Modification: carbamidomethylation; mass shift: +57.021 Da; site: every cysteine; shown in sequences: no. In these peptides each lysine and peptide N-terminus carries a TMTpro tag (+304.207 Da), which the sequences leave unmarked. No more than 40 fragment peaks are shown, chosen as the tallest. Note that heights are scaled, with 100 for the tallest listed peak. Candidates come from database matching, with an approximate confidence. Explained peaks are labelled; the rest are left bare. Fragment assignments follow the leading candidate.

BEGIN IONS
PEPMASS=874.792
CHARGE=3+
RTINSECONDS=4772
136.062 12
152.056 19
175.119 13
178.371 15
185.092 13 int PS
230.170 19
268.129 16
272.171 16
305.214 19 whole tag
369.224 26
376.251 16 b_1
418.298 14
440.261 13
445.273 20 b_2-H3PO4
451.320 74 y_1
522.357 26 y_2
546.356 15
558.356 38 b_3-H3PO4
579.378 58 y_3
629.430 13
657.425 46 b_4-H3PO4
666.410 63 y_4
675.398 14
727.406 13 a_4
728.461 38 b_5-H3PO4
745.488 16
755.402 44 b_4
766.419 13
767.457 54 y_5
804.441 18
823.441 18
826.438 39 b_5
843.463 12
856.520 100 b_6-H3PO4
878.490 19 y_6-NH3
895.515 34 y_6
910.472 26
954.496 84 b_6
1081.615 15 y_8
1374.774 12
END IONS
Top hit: AS[+79.9663]LVAQPSTSSQSVQTSGAK (almost certain)
Modifications: phosphorylation on S2
Calculated mass: 2621.3559 Da
Share of listed intensity explained: 72%
Bond coverage: 11 of 19
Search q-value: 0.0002
Species: Mus musculus

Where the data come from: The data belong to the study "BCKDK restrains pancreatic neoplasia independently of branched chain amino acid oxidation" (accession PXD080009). The sample comes from Mus musculus. Sample details: material: pancreas tissue; extract: phosphopeptide enrichment (Fe-NTA). The digesting enzyme was trypsin. Fragmentation was carried out by HCD, with Orbitrap Fusion Lumos as the instrument.